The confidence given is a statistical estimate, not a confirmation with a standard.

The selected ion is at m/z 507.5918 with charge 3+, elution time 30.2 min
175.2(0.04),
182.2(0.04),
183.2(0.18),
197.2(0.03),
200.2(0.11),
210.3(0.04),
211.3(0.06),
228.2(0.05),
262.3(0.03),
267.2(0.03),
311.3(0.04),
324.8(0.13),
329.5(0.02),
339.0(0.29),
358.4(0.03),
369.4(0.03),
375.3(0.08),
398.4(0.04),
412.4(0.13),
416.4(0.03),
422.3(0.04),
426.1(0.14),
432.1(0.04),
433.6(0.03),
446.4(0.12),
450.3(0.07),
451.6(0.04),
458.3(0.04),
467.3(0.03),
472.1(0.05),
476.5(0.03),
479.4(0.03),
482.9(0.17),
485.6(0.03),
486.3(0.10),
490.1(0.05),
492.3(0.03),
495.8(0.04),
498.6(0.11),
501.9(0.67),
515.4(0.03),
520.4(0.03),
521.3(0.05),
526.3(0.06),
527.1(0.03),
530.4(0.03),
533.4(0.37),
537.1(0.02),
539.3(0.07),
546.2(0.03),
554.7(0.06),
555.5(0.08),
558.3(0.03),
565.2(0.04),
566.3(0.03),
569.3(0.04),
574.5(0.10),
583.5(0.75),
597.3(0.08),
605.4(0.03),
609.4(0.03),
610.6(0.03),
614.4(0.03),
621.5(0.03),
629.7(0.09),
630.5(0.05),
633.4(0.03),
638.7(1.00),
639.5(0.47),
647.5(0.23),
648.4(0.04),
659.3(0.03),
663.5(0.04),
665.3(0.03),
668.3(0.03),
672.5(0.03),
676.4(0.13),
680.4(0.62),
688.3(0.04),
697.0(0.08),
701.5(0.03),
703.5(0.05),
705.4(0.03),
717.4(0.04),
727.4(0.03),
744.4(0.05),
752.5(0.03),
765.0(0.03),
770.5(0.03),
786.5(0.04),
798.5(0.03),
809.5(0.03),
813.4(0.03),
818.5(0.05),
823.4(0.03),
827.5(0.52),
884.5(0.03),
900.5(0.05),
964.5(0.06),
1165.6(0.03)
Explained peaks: y1 +R = 175.2, y3 +LS = 375.3, y4 +A = 446.4, y5 +S = 533.4, y6 +F = 680.4, y7 +F = 827.5, y8 +H = 964.5, y8^2 = 482.9, y9^2 +S = 526.3, y11 +GG = 1165.6, y11^2 = 583.5, y12^2 +Q = 647.5, b2 +QV = 228.2, y5-18 = 515.4, b6-18 = 539.3, b7-18 = 676.4, b7-18^2 = 339.0, b8-18^2 = 412.4, a2 = 200.2, parent-18^3 = 501.9
Candidates, best first:
- QVQGGSHFFSALSR: confident, 99%
Modified residues: none
Elemental formula: C67H101N21O20
Calculated mass: 1519.7532 Da
Share of listed intensity explained: 48%
Cleavages seen: 10 of 13
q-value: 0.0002
Observed mass: 1519.754 Da
Residues whose order the peaks leave open: Q1-V2, L12-S13

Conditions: The study cultivates the Antarctic nanohaloarchaeon Candidatus Nanohaloarchaeum antarcticus and shows it depends on the haloarchaeal host Halorubrum lacusprofundi. Proteomics of an enrichment co-culture rich in the nanohaloarchaeon assessed its metabolic pathways and the very large SPEARE protein. Protein from one culture was separated by gel electrophoresis into molecular-weight slices, and each slice was analysed. Sample details: run type: fraction series; organism: Candidatus Nanohaloarchaeum antarcticus with Halorubrum lacusprofundi (enrichment co-culture); material: cells (whole cell protein extract); extract: SDS-PAGE gel slice, in-gel trypsin digest; fraction: gel slice 52-95 kDa. The sample was digested using trypsin. Data were collected on Orbitrap Fusion Lumos. Expect fragment mass errors of up to 0.5 m/z.